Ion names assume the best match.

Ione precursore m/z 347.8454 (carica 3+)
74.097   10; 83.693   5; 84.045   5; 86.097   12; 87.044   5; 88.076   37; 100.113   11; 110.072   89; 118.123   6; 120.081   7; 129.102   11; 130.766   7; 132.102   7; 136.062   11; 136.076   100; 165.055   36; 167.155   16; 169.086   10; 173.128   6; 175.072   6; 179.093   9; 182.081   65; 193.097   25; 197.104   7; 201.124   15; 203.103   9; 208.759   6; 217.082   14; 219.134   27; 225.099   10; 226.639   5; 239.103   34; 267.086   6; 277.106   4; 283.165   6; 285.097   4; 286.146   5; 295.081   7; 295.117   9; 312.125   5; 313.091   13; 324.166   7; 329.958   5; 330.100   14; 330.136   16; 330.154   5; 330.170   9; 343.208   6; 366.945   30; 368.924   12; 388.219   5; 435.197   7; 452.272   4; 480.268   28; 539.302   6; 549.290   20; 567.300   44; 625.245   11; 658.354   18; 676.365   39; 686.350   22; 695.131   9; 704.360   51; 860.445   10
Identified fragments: 182.081 y1 +Y, 239.103 y2 +G, 343.208 b3 +RVS, 480.268 b4 +H, 567.300 b5 +S, 704.360 b6 +H, 860.445 b8 +VG, 120.081 b2-NH3(2+), 549.290 b5-H2O, 686.350 b6-H2O, 452.272 a4, 539.302 a5, 676.365 a6, 197.104 internal SH-CO, 225.099 internal SH, 324.166 internal VSH, 110.072 imm. H, 136.076 imm. Y
Suggested sequence: RVSHSHVGY, 0.99
Mass error: -0.8 ppm
Intensity explained: 52%
Protein match: Hematopoietic SH2 domain-containing protein (HSH2D, Q96JZ2)
Residues: 59-67
Precursor neutral mass: 1040.514 Da

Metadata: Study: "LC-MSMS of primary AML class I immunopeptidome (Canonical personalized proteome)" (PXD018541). The sample is from Homo sapiens. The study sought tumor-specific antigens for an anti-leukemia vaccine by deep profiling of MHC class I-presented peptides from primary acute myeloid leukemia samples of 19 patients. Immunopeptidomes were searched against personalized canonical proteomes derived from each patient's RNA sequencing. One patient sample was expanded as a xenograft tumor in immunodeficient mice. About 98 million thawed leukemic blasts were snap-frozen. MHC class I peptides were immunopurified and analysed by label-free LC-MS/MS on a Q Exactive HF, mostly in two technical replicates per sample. Conditions of this sample: material: leukemic blasts; clinical group: acute myeloid leukemia; extract: MHC class I peptides. No protease step here; the peptides were measured undigested. Mass spectrometer: Q Exactive HF.